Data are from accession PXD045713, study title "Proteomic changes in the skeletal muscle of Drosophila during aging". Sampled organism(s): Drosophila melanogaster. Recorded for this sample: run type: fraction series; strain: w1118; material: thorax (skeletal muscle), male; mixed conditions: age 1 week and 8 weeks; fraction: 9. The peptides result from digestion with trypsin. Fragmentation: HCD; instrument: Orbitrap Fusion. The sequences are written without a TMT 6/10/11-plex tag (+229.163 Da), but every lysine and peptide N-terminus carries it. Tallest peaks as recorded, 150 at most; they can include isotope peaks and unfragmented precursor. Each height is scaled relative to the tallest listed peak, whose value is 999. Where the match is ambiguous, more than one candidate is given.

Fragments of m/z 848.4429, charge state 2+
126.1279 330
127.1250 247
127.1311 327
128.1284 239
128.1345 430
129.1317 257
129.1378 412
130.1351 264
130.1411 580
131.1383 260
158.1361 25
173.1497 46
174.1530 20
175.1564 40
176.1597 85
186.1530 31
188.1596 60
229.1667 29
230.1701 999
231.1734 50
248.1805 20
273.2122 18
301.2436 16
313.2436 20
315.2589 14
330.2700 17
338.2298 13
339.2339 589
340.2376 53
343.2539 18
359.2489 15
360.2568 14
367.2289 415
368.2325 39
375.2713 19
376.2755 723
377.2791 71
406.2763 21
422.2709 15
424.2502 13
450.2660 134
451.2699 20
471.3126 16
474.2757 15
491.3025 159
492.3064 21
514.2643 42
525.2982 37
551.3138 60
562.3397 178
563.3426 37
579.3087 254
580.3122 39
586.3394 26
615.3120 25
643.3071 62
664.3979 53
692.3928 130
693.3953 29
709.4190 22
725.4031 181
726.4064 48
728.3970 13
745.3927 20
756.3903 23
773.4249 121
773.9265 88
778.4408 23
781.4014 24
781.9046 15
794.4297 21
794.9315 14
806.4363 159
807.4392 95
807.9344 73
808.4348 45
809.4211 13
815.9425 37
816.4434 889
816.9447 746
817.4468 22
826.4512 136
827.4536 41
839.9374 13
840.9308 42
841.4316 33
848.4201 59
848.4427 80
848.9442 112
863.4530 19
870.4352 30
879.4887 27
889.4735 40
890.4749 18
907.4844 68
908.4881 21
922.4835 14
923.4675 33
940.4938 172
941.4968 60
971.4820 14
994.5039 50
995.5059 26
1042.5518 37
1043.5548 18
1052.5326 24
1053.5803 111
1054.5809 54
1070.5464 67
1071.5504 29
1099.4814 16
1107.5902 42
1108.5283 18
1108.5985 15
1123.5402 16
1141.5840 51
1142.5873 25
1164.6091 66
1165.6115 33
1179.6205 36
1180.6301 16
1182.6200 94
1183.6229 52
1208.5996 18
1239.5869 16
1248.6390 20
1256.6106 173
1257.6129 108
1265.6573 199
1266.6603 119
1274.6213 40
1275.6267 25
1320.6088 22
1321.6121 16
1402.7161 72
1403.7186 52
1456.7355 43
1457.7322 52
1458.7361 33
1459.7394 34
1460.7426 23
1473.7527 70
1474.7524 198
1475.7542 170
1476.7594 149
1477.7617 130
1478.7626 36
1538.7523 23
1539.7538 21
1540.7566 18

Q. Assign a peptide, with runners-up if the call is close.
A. HM(+15.99)ELNTYADK (99%)

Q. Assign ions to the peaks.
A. y1 376.28 | y2 491.30 | y3 562.34 | y4 725.40 | y5 826.45 | y6 940.49 | y7 1053.58 | y8 1182.62 | b1 367.23 | b2 514.26 | b3 643.31 | b4 756.39 | b5 870.44 | b6 971.48 | b9 1320.61 | y1-NH3 359.25 | y2-NH3 474.28 | y5-NH3 809.42 | y6-H2O 922.48 | y6-NH3 923.47 | y8-H2O 1164.61 | y9-CH4SO 1265.66 | b2-CH4SO 450.27 | b3-CH4SO 579.31 | b4-CH4SO 692.39 | b5-CH4SO 806.44 | b6-CH4SO 907.48 | b7-CH4SO 1070.55 | b8-CH4SO 1141.58 | b9-CH4SO 1256.61 | a1 339.23 | a3 615.31 | a4 728.40 | p-CH4SO^2+ 816.44 | p^2+ 848.44 | whole tag 230.17 | reporter ion 126.13 | reporter ion 127.13 | reporter ion 127.13 | reporter ion 128.13 | reporter ion 128.13 | reporter ion 129.13 | reporter ion 129.14 | reporter ion 130.14 | reporter ion 130.14 | reporter ion 131.14 | whole tag M+1 231.17 | a1 M+1 340.24 | b1 M+1 368.23 | y1 M+1 377.28 | b2-CH4SO M+1 451.27 | y2 M+1 492.31 | y3 M+1 563.34 | b3-CH4SO M+1 580.31 | b4-CH4SO M+1 693.40 | y4 M+1 726.41 | b5-CH4SO M+1 807.44 | p-CH4SO^2+ M+1 816.94 | p-CH4SO^2+ M+2 817.45 | y5 M+1 827.45 | p^2+ M+1 848.94 | b6-CH4SO M+1 908.49 | y6 M+1 941.50 | y7 M+1 1054.58 | b7-CH4SO M+1 1071.55 | b8-CH4SO M+1 1142.59 | y8-H2O M+1 1165.61 | y8 M+1 1183.62 | b9-CH4SO M+1 1257.61 | y9-CH4SO M+1 1266.66 | b9 M+1 1321.61

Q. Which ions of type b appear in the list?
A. b1, b2, b3, b4, b5, b6 and b9.

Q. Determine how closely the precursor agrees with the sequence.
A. The calculated m/z is 848.4425, so the error is +0.5 ppm.